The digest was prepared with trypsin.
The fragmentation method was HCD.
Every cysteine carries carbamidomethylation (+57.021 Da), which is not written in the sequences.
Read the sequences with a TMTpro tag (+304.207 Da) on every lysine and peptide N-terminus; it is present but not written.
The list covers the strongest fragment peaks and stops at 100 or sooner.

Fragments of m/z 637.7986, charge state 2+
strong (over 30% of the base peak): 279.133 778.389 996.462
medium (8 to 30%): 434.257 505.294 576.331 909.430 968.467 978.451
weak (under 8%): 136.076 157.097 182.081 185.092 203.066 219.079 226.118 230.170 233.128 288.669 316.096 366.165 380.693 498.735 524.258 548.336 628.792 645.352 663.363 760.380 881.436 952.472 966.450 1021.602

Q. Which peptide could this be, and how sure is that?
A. EAASDMSPY
P(correct): 0.99
Other possibilities: n/a

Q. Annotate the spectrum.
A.
182.081  y1
279.133  y2
366.165  y3
434.257  b1
505.294  b2
576.331  b3
663.363  b4
778.389  b5
909.430  b6
996.462  b7
645.352  b4-18
760.380  b5-18
978.451  b7-18
548.336  a3
881.436  a6
968.467  a7
628.792  precursor-18(2+)
157.097  int. SP-28
185.092  int. SP
203.066  int. SD
219.079  int. MS
136.076  immonium Y

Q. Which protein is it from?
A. AP-3 complex subunit beta-2 (Ap3b2, Q9JME5), residues 152 to 160.

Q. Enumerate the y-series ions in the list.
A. y1, y2 and y3.